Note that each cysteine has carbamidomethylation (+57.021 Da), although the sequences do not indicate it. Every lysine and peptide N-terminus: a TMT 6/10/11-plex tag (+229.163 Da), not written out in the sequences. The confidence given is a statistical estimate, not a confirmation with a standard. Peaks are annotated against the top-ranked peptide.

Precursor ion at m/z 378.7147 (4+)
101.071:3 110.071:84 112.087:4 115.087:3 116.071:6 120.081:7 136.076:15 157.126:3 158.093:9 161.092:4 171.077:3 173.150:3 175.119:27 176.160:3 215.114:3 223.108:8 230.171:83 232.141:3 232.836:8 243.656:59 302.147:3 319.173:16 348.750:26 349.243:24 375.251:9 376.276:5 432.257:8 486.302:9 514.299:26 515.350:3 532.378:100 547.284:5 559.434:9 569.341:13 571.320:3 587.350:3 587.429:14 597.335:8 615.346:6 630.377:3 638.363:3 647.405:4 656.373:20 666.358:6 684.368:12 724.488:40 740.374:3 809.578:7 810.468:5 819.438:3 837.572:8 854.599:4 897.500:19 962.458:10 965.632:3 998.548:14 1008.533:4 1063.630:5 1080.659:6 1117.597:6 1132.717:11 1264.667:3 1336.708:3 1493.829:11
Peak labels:
mz,ion
175.119,y1 +R
532.378,y2 +K
647.405,y3 +D
810.468,y4 +Y
897.500,y5 +S
998.548,y6 +T
514.299,b2 +FH
615.346,b3 +T
158.093,y1-NH3
515.350,y2-NH3
630.377,y3-NH3
1117.597,y7-H2O
597.335,b3-H2O
684.368,b4-H2O
962.458,b6-H2O
349.243,a1
486.302,a2
587.350,a3
110.071,immonium H
112.087,immonium R-NH3
120.081,immonium F
136.076,immonium Y
230.171,intact tag
Interpretation: FHTSYDKR
Est. probability: 99%
Modified residues: only the fixed ones; Elemental formula: C63[13C]8H108N16[15N]2O18; Monoisotopic mass: 1510.8298 Da; Share of listed intensity explained: 57%; Backbone bonds with an ion: 6 of 7; From protein: Phosphatidylinositol 5-phosphate 4-kinase type-2 alpha (PIP4K2A, P48426); Position in protein: 134-141; Order not shown by the fragments: F1-H2

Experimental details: Sample source (organism): Homo sapiens. Conditions of this sample: strain: iPSC line with NKX2-1 GFP and SFTPC tdTomato reporters; material: iPSC-derived alveolar epithelial type 2 cells; genotype: doxycycline-inducible KRAS G12D in AAVS1; extract: whole proteome; tmt mix: doxycycline vs vehicle. Peptides were generated by digestion with trypsin. Which instrument? Q Exactive HF-X. Peaks come from MaxQuant's processed lists, in which most multiply charged fragments are given as 1+.